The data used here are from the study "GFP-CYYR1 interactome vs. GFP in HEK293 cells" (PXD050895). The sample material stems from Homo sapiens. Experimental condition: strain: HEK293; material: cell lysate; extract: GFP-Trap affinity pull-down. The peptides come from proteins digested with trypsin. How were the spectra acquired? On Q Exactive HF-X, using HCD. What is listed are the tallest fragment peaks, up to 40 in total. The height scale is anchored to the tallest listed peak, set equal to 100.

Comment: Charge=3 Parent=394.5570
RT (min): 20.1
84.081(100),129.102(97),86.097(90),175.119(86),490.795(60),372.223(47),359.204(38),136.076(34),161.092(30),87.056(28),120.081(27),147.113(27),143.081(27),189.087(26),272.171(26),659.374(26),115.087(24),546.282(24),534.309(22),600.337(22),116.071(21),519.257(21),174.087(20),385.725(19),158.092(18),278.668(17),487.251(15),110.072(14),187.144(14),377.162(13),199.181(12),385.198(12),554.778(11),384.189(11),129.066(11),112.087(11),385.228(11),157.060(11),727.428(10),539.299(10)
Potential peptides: {"NSPRPMKVPR": 0.99}
PTMs: none; Formula: C50H88N18O13S; Precursor error: -0.6 ppm; Explained intensity: 33%; Backbone bonds with an ion: 5 of 9; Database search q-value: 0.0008; Source protein: Mitogen-activated protein kinase kinase kinase 4 (MAP3K4, Q9Y6R4); Taxon: Homo sapiens; Stretches of unproven order: P3-R4, P5-V8
Peak assignments:
175.12,y1 +R
272.17,y2 +P
727.43,y6
490.80,y8^2+ +PR
534.31,y9^2+ +S
158.09,y1-NH3
87.06,a1
174.09,a2
84.08,Imm-K-NH3
112.09,Imm-R-NH3